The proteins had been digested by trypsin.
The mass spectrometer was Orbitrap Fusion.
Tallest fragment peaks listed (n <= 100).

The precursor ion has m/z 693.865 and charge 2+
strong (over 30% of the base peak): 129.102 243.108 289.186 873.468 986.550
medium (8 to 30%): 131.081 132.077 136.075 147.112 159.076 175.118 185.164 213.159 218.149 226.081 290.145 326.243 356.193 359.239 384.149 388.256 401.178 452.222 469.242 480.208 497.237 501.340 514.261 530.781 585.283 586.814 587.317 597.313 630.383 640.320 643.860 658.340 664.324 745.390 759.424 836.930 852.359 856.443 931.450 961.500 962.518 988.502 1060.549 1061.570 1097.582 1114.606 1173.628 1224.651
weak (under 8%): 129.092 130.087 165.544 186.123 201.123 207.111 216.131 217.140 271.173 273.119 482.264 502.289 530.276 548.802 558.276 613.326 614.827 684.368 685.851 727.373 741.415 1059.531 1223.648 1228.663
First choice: SANQLNEELVAAK - confident
PTMs: none
Elemental formula: C58H99N17O22
Calculated mass: 1385.7151 Da
Intensity explained: 58%
Cleavages seen: 11 of 12
Source protein: Large ribosomal subunit protein uL29 (rpmC, A0ABV1D8S6)
Location: 14-26
Taxon: Enterocloster hominis
Observed mass: 1385.715 Da
Order not shown by the fragments: S1-A2
Assigned peaks: y1 (147.112), y2 (218.149), y3 (289.186), y4 (388.256), y5 (501.340), y6 (630.383), y7 (759.424), y8 (873.468), y9 (986.550), y10 (1114.606), y11 (1228.663), y11(2+) (614.827), b2 (159.076), b3 (273.119), b4 (401.178), b5 (514.261), y1-H2O (129.102), y1-NH3 (130.087), y2-NH3 (201.123), y7-H2O (741.415), y8-NH3 (856.443), y10-NH3 (1097.582), y10-H2O(2+) (548.802), b4-NH3 (384.149), b5-NH3 (497.237), a2 (131.081), internal LV-CO (185.164), internal LV (213.159), internal NQ (243.108), internal NQL (356.193)